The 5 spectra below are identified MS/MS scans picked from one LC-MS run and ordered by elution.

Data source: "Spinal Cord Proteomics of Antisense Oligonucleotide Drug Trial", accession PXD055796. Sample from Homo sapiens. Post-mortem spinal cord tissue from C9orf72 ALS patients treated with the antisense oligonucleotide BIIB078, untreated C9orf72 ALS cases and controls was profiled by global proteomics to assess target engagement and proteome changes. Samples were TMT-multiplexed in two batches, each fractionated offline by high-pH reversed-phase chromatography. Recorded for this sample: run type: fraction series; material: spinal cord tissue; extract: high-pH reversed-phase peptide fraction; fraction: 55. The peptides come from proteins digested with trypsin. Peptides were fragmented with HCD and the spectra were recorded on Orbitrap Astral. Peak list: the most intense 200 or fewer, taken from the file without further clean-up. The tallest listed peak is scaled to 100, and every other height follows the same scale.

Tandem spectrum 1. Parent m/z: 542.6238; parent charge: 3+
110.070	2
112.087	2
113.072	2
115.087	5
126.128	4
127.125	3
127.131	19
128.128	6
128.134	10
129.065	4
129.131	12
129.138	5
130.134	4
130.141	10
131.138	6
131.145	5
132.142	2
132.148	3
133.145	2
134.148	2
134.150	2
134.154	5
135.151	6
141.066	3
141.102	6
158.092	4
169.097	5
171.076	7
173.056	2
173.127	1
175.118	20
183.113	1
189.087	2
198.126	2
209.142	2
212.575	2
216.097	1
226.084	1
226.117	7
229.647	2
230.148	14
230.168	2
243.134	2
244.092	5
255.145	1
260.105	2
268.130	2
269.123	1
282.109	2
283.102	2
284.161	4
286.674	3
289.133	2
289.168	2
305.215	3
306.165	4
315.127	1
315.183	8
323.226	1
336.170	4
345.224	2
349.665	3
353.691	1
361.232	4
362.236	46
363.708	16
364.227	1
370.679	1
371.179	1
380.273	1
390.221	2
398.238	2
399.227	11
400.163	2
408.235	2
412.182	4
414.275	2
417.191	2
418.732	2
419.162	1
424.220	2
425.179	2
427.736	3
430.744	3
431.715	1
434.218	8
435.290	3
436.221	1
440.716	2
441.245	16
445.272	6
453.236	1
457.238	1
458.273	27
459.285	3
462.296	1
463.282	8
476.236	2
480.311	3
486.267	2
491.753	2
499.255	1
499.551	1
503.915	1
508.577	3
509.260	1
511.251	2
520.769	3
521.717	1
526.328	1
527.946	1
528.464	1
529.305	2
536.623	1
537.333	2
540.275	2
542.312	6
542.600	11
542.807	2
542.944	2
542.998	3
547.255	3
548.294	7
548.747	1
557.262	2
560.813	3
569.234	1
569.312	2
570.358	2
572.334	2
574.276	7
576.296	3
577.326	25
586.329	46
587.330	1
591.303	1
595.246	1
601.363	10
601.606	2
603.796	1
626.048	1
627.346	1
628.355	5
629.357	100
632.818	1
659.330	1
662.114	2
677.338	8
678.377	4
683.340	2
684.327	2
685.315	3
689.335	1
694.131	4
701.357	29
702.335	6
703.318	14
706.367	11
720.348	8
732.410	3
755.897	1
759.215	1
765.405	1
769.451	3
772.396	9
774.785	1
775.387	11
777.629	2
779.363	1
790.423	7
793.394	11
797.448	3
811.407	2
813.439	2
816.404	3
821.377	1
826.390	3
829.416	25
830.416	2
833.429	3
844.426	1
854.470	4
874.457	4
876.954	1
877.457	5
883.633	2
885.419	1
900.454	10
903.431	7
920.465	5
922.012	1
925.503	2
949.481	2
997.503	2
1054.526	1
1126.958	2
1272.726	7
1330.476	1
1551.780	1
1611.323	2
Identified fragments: 175.118 y1, 591.303 y4, 720.348 y5, 833.429 y6, 920.465 y7, 362.236 b1, 463.282 b2, 577.326 b3, 706.367 b4, 793.394 b5, 158.092 y1-17, 289.133 y2-17, 417.191 y3-18, 574.276 y4-17, 702.335 y5-18, 703.318 y5-17, 816.404 y6-17, 903.431 y7-17, 445.272 b2-18, 689.335 b4-17, 775.387 b5-18, 435.290 a2, 678.377 a4, 765.405 a5, 486.267 internal-SLER, 112.087 R-17 immonium, 305.215 cleaved tag, 126.128 reporter, 127.125 reporter, 127.131 reporter, 128.128 reporter, 128.134 reporter, 129.131 reporter, 129.138 reporter, 130.134 reporter, 130.141 reporter, 131.138 reporter, 131.145 reporter, 132.142 reporter, 132.148 reporter, 133.145 reporter, 134.148 reporter, 134.150 reporter, 134.154 reporter, 135.151 reporter
First choice: [TMTpro]-GTNESLERQ[Deamidated]MR - 90%
Chemical formula: C59[13C]7H113N19[15N]2O24S; Monoisotopic mass: 1624.8164 Da

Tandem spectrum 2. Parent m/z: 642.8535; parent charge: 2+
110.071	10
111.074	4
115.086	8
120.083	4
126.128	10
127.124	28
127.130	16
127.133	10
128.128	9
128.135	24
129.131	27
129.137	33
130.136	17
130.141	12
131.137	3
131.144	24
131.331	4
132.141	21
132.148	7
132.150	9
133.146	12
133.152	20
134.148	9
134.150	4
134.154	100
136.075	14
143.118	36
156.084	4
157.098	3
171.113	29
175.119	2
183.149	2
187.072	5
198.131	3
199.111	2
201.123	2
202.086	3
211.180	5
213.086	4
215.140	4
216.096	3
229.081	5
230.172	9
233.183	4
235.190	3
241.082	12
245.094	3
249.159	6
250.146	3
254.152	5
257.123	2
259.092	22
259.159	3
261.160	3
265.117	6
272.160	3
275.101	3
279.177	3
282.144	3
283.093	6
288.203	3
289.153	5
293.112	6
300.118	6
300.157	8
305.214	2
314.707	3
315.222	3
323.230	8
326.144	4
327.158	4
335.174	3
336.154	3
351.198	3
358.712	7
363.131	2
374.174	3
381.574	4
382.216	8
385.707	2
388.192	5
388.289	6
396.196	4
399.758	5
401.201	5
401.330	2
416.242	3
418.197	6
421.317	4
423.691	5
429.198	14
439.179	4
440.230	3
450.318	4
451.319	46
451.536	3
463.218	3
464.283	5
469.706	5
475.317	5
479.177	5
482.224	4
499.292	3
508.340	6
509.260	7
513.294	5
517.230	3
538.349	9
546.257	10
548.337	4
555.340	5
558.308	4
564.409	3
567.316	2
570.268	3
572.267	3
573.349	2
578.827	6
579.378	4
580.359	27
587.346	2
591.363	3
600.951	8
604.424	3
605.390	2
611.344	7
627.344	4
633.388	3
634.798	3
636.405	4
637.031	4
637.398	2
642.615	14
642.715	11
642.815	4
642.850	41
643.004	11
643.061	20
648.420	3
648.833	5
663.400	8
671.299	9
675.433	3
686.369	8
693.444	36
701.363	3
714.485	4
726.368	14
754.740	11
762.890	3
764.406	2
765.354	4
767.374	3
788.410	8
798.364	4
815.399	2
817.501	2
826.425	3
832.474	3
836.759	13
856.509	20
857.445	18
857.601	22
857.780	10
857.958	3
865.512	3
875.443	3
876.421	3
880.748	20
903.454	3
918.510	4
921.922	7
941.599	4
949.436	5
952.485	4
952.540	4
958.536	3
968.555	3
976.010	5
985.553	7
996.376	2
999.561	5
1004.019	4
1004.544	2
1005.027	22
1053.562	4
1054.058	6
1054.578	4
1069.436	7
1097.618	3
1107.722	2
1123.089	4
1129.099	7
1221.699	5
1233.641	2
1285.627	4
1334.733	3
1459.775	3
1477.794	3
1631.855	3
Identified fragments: 451.319 y1, 580.359 y2, 693.444 y3, 856.509 y4, 985.553 y5, 171.113 b2, 300.157 b3, 429.198 b4, 675.433 y3-18, 282.144 b3-18, 143.118 a2, 272.160 a3, 401.201 a4, 642.850 precursor(2+), 136.075 Y immonium, 305.214 cleaved tag, 126.128 reporter, 127.124 reporter, 127.130 reporter, 127.133 reporter, 128.128 reporter, 128.135 reporter, 129.131 reporter, 129.137 reporter, 130.136 reporter, 130.141 reporter, 131.137 reporter, 131.144 reporter, 132.141 reporter, 132.148 reporter, 132.150 reporter, 133.146 reporter, 133.152 reporter, 134.148 reporter, 134.150 reporter, 134.154 reporter
First choice: GLEEYLEK[TMTpro] - 99%
Chemical formula: C52[13C]7H94N10[15N]2O19; Monoisotopic mass: 1283.6934 Da

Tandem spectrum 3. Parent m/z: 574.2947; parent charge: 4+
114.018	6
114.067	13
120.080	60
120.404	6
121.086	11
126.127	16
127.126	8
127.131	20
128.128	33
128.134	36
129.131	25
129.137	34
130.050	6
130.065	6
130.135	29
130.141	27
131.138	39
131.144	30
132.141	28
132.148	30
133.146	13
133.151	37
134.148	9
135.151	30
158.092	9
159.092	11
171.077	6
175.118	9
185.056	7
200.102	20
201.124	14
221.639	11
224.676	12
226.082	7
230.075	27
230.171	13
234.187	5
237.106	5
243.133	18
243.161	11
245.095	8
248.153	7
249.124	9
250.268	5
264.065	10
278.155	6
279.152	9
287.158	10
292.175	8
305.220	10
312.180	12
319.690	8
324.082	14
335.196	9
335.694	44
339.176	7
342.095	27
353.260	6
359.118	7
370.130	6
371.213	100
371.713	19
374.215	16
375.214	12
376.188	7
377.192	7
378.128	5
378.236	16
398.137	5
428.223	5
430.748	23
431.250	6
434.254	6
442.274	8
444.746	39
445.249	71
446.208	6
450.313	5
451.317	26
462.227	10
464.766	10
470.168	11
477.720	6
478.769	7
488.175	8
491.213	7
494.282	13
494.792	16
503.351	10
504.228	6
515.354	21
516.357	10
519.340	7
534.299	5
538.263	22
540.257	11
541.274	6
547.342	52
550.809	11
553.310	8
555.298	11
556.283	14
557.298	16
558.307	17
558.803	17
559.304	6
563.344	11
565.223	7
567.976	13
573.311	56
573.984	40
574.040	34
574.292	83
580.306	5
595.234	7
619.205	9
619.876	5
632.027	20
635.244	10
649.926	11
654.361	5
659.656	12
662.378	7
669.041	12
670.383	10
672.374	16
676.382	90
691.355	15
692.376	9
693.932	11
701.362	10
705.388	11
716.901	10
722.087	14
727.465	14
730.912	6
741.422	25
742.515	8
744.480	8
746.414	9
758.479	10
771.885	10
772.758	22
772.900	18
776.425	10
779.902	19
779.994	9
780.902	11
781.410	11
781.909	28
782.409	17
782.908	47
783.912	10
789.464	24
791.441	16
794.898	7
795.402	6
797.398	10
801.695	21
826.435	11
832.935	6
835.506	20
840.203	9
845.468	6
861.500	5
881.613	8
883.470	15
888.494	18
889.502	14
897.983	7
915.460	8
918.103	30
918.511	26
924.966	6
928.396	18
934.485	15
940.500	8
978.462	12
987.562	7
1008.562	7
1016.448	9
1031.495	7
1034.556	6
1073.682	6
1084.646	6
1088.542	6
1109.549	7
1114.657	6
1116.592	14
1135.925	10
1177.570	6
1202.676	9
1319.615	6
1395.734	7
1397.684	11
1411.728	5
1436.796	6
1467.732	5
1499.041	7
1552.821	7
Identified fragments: 175.118 y1, 374.215 y4, 445.249 y5, 287.158 y6(2+), 672.374 y7, 915.460 y9, 442.274 b1, 221.639 b1(2+), 557.298 b2, 279.152 b2(2+), 670.383 b3, 335.694 b3(2+), 741.422 b4, 371.213 b4(2+), 888.494 b5, 444.746 b5(2+), 987.562 b6, 494.282 b6(2+), 1116.592 b7, 158.092 y1-17, 428.223 y5-17, 556.283 y6-17, 574.040 precursor(4+), 200.102 internal-AGA, 359.118 internal-DNE, 376.188 internal-FVE, 491.213 internal-VEFD, 120.080 F immonium, 126.127 reporter, 127.126 reporter, 127.131 reporter, 128.128 reporter, 128.134 reporter, 129.131 reporter, 129.137 reporter, 130.135 reporter, 130.141 reporter, 131.138 reporter, 131.144 reporter, 132.141 reporter, 132.148 reporter, 133.146 reporter, 133.151 reporter, 134.148 reporter, 135.151 reporter, 371.713 b4(2+) isotope, 574.292 precursor(4+) isotope, 889.502 b5 isotope
First choice: [TMTpro]-HDIAFVEFDNEVQAGAAR isolated at M+1 - 99%
Chemical formula: C95[13C]7H154N26[15N]2O32; Monoisotopic mass: 2292.1459 Da

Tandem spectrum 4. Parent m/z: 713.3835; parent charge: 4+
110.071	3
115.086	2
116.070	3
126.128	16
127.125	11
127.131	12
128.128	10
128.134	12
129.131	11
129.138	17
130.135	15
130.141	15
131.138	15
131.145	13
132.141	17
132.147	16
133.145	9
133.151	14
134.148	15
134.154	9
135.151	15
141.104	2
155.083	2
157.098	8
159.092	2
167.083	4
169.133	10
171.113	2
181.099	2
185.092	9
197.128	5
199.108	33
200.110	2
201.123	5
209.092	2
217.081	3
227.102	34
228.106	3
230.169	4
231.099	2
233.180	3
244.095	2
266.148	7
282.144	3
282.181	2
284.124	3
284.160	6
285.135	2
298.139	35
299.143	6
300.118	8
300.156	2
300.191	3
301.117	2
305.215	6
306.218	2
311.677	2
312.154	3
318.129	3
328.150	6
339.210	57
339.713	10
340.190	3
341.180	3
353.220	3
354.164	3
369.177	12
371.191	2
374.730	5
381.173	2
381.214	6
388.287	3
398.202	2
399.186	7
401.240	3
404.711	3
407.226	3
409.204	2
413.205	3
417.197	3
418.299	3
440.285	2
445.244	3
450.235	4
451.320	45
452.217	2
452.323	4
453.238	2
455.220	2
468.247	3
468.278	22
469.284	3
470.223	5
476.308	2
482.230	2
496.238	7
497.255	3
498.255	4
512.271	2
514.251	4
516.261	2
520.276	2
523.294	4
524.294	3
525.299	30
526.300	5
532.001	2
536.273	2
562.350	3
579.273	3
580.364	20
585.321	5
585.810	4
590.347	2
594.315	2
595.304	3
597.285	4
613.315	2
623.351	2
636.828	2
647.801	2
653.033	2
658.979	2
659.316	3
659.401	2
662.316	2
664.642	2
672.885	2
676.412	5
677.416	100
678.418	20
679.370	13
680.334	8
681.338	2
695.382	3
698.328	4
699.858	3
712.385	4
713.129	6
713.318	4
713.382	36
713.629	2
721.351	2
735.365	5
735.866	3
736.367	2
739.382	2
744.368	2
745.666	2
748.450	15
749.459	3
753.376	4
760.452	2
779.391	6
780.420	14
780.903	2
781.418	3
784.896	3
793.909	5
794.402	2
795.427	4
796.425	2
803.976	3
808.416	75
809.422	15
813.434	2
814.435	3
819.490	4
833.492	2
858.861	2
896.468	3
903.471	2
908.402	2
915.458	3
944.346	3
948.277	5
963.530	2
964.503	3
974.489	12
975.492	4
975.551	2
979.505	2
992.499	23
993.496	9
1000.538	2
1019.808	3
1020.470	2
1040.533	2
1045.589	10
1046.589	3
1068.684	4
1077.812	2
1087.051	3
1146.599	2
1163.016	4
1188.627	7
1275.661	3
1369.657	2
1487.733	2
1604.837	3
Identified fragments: 451.320 y1, 580.364 y2, 677.416 y3, 339.210 y3(2+), 748.450 y4, 374.730 y4(2+), 819.490 y5, 1045.589 y7, 523.294 y7(2+), 623.351 y9(2+), 672.885 y10(2+), 468.278 b1, 525.299 b2, 679.370 b4, 808.416 b5, 992.499 b7, 1188.627 b9, 1275.661 b10, 562.350 y2-18, 659.401 y3-18, 401.240 y5-18(2+), 964.503 y16-17(2+), 974.489 b7-18, 1487.733 b12-18, 440.285 a1, 780.420 a5, 713.129 precursor(4+), 155.083 internal-GP, 157.098 internal-PS-28, 167.083 internal-PS-18, 169.133 internal-PV-28, 171.113 internal-TP-28, 181.099 internal-TP-18, 185.092 internal-PS, 197.128 internal-PV, 199.108 internal-TP, 201.123 internal-TV, 209.092 internal-EP-18, 217.081 internal-SE, 227.102 internal-EP, 231.099 internal-ET, 266.148 internal-SPV-18, 282.144 internal-PSP, 282.181 internal-TVV-18, 284.124 internal-PGE, 284.160 internal-SPV, 298.139 internal-PEA, 300.118 internal-SET-18, 300.191 internal-TVV, 318.129 internal-SET, 328.150 internal-TPE, 369.177 internal-PEAA, 371.191 internal-SPVS, 381.214 internal-PSPV, 399.186 internal-TPEA, 413.205 internal-PVSE, 417.197 internal-VSET, 468.247 internal-PSPVS, 514.251 internal-PVSET, 597.285 internal-PSPVSE, 613.315 internal-PVSETV, 305.215 cleaved tag, 126.128 reporter, 127.125 reporter, 127.131 reporter, 128.128 reporter, 128.134 reporter, 129.131 reporter, 129.138 reporter, 130.135 reporter, 130.141 reporter, 131.138 reporter, 131.145 reporter, 132.141 reporter, 132.147 reporter, 133.145 reporter, 133.151 reporter, 134.148 reporter, 134.154 reporter, 135.151 reporter, 200.110 internal-TP isotope, 228.106 internal-EP isotope, 299.143 internal-PEA isotope, 306.218 cleaved tag isotope, 339.713 y3(2+) isotope, 452.323 y1 isotope, 469.284 b1 isotope, 526.300 b2 isotope, 678.418 y3 isotope, 713.382 precursor(4+) isotope, 713.629 precursor(4+) 2nd isotope, 749.459 y4 isotope, 781.418 a5 isotope, 809.422 b5 isotope, 975.492 b7-18 isotope, 993.496 b7 isotope, 1046.589 y7 isotope
First choice: [TMTpro]-YGPGEPSPVSETVVTPEAAPEK[TMTpro] isolated at M+1 - 99%
Chemical formula: C115[13C]14H203N25[15N]4O42; Monoisotopic mass: 2848.4992 Da

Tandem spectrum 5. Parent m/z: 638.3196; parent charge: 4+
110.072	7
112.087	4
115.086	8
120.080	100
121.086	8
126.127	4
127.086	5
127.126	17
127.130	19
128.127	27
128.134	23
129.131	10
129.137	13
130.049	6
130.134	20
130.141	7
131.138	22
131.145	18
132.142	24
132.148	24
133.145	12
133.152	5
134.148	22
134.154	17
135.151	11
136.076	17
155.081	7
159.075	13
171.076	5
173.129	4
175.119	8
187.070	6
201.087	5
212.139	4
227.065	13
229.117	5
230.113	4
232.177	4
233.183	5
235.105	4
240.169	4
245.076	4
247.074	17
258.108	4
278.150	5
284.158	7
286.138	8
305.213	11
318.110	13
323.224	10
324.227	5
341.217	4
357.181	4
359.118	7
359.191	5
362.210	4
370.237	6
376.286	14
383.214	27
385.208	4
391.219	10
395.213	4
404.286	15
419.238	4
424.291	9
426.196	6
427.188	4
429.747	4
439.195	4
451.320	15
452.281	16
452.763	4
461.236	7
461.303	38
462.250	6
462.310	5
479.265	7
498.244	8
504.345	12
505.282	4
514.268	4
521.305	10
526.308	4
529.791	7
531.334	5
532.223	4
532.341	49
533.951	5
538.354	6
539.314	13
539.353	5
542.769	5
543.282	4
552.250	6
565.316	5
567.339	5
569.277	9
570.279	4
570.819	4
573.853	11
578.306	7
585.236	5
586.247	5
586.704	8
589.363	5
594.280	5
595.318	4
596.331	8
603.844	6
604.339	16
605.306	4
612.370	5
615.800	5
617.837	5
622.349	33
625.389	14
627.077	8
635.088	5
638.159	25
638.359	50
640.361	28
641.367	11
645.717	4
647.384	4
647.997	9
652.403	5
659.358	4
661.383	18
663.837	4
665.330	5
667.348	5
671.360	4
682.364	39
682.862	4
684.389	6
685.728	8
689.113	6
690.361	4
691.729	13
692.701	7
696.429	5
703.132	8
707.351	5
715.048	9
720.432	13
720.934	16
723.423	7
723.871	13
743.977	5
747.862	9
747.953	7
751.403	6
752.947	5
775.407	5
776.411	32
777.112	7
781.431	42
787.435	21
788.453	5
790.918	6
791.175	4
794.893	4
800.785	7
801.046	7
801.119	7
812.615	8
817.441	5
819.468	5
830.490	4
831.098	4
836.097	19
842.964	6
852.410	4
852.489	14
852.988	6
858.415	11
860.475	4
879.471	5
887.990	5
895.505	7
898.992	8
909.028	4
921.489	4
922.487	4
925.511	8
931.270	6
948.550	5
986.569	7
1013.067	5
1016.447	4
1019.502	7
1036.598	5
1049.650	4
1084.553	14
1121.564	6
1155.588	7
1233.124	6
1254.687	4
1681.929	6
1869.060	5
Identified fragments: 175.119 y1, 383.214 y3, 498.244 y4, 569.277 y5, 682.364 y6, 781.431 y7, 391.219 y7(2+), 404.286 b1, 461.303 b2, 532.341 b3, 661.383 b4, 776.411 b5, 1019.502 b8, 552.250 y5-17, 665.330 y6-17, 376.286 a1, 504.345 a3, 258.108 internal-GAE, 286.138 internal-DGI, 318.110 internal-DMA, 359.118 internal-DADG, 419.238 internal-YRV, 110.072 H immonium, 112.087 R-17 immonium, 136.076 Y immonium, 305.213 cleaved tag, 126.127 reporter, 127.126 reporter, 127.130 reporter, 128.127 reporter, 128.134 reporter, 129.131 reporter, 129.137 reporter, 130.134 reporter, 130.141 reporter, 131.138 reporter, 131.145 reporter, 132.142 reporter, 132.148 reporter, 133.145 reporter, 133.152 reporter, 134.148 reporter, 134.154 reporter, 135.151 reporter, 462.310 b2 isotope, 570.279 y5 isotope
First choice: [TMTpro]-VGAEDADGIDMAYRVLADHAR isolated at M+1 - 90%
Chemical formula: C102[13C]7H174N30[15N]2O36S; Monoisotopic mass: 2548.2665 Da